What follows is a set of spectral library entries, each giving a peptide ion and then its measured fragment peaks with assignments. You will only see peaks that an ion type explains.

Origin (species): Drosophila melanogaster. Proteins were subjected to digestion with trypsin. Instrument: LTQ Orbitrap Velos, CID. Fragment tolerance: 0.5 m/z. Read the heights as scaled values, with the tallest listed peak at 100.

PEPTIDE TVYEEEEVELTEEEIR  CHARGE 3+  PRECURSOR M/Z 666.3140
546.28,75 "y4"
611.64,65 "b10++"
622.28,33 "b5"
675.35,44 "y5"
744.07,30 "y12-H2O++"
776.47,100 "y6"
777.48,45 "y6 iso1"
855.65,82 "b14++"
898.75,30 "y14++"
912.01,57 "b15++"
979.30,28 "b8"
1108.39,58 "b9"
How sure: near certain, 99%

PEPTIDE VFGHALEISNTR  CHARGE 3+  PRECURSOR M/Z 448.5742
219.14,15 "a2"
295.63,13 "y5++"
313.30,4 "b6++"
377.70,13 "b7++"
390.31,22 "y3"
391.30,5 "y3 iso1"
477.28,81 "y4"
478.29,16 "y4 iso1"
540.30,22 "y10-H2O++"
549.38,100 "y10++"
590.27,34 "y5"
591.33,6 "y5 iso1"
613.98,30 "y11-H2O++"
622.97,84 "y11++"
625.31,9 "b6"
719.36,7 "y6"
720.46,4 "y6 iso1"
754.36,31 "b7"
755.43,11 "b7 iso1"
How sure: near certain, 99%

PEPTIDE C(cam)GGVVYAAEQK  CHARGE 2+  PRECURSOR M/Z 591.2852
258.18,23 "y2-NH3"
275.13,32 "y2 or b3"
357.15,6 "b4-NH3"
374.24,31 "b4"
445.18,9 "a5 or y8-H2O++"
458.24,13 "y4-NH3"
473.22,19 "b5"
474.22,8 "b5 iso1"
475.28,11 "y4"
546.28,35 "y5"
547.32,10 "y5 iso1"
636.29,8 "b6"
707.42,12 "b7"
709.39,82 "y6"
710.36,27 "y6 iso1"
778.29,7 "b8"
808.40,100 "y7"
809.48,45 "y7 iso1"
907.40,18 "b9 or y8"
964.50,12 "y9"
1035.36,5 "b10"
How sure: near certain, 99%

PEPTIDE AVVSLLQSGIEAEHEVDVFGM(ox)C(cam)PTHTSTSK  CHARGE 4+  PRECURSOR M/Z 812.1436
711.41,3 "b7"
760.25,8 "y20+++"
846.05,32 "y23+++"
888.69,37 "y24+++"
926.40,100 "y25+++"
964.13,26 "y26+++"
993.09,73 "y27+++"
1026.19,75 "y28+++"
How sure: near certain, 98%

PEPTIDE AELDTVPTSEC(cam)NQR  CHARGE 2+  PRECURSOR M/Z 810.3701
429.24,2 "b4"
496.38,2 "y8++"
611.33,11 "b6-H2O"
612.35,2 "b6-H2O iso1"
629.37,8 "b6"
630.44,2 "b6 iso1"
706.41,2 "y5"
974.46,3 "y8-NH3"
991.45,100 "y8"
992.45,32 "y8 iso1"
1090.48,4 "y9"
1091.53,2 "y9 iso1"
1191.57,2 "y10"
1192.61,1 "y10 iso1"
How sure: near certain, 99%

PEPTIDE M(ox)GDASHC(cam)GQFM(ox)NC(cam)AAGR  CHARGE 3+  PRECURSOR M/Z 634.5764
303.31,18 "y3"
374.30,43 "y4"
471.91,56 "y8++"
480.82,33 "b9++"
534.24,45 "y5"
535.37,15 "y5 iso1"
545.37,30 "b10-H2O++"
554.28,40 "b10++"
644.24,15 "y11++"
648.31,100 "y6"
649.30,30 "y6 iso1"
684.82,21 "b12++"
712.73,18 "y12++"
756.49,51 "y13++"
764.91,24 "b13++"
792.02,90 "y14++"
795.36,60 "y7"
796.35,19 "y7 iso1"
849.49,52 "y15++"
878.04,81 "y16++"
942.40,28 "y8"
943.36,20 "y8 iso1"
960.31,36 "b9"
How sure: near certain, 99%